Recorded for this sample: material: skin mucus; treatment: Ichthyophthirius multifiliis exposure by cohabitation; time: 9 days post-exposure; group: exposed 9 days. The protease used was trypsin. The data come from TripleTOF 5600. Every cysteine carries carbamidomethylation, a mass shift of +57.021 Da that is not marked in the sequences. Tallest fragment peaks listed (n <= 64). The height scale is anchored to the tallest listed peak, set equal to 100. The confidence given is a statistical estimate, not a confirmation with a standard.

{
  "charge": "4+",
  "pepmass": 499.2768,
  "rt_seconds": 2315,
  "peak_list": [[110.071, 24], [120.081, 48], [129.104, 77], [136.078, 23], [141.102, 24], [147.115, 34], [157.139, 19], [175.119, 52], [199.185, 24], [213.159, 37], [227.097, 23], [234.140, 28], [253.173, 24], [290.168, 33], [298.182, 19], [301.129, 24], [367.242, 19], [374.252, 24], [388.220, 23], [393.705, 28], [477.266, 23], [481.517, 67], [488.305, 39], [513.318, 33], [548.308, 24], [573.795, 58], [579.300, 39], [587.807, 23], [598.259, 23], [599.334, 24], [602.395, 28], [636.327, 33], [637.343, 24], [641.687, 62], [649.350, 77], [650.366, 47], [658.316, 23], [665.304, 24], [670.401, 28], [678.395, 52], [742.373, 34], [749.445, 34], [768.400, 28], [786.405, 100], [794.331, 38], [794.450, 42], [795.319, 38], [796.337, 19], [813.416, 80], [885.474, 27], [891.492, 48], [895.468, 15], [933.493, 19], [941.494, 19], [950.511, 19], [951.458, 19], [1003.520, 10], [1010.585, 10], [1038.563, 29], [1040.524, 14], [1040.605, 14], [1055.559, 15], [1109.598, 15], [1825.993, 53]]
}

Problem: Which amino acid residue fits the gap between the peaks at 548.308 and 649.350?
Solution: Here the gap is 101.042, a match for threonine (T) with its residue mass of 101.048.

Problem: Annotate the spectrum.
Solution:
m/z 110.071: imm(H)
m/z 120.081: imm(F)
m/z 129.104: y1-H2O
m/z 141.102: a2
m/z 147.115: y1
m/z 393.705: y6^2+
m/z 481.517: y16^4+
m/z 548.308: y4
m/z 573.795: y9^2+
m/z 641.687: y16^3+
m/z 649.350: y5
m/z 650.366: b6
m/z 678.395: int PIRPDV
m/z 749.445: b7
m/z 768.400: y6-H2O
m/z 786.405: y6
m/z 885.474: y7
m/z 1109.598: b10
m/z 1825.993: y15

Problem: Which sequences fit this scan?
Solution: APIRPDVVNFVHTNMRK, 0.99